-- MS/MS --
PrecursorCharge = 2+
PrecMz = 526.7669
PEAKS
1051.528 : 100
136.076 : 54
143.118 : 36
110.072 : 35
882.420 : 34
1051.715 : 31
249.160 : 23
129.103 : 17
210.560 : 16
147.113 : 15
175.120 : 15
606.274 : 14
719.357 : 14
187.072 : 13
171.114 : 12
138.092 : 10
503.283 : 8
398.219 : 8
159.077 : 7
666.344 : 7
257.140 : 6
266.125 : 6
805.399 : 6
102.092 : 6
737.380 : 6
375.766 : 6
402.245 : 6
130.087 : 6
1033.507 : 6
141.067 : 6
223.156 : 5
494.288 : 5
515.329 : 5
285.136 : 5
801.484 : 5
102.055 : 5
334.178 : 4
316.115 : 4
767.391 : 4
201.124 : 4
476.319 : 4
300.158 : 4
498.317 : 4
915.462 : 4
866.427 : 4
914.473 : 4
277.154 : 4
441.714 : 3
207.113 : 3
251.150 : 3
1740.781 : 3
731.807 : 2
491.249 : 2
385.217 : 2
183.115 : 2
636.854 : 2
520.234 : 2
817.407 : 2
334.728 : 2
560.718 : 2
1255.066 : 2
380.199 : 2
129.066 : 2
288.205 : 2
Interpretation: AVYLDQSEK
Confidence: 99%
Alternative assignments: none found
Monoisotopic mass: 1051.5186 Da | Error: +0.6 ppm | Share of listed intensity explained: 34% | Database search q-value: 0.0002 | Organism: Bacillus subtilis | Residues the ladder does not order: A1-V2, Q6-E8
Fragment ions: 147.113 = y1 | 491.249 = y4 | 606.274 = y5 | 719.357 = y6 | 882.420 = y7 | 441.714 = y7²⁺ | 171.114 = b2 | 334.178 = b3 | 129.103 = y1-H2O | 130.087 = y1-NH3 | 143.118 = a2 | 102.055 = imm(E) | 136.076 = imm(Y)

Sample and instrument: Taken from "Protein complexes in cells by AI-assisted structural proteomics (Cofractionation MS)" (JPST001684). Material from Bacillus subtilis subsp. subtilis str. 168 was analysed. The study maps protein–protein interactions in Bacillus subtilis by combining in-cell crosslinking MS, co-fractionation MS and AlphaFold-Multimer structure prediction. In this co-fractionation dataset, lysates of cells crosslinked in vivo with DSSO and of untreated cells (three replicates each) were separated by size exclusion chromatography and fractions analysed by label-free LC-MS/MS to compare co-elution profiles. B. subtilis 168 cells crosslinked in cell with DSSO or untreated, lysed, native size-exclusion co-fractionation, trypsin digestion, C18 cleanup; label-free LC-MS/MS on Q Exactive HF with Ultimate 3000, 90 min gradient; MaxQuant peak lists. Conditions of this sample: strain: 168. Digestion of the proteins employed trypsin.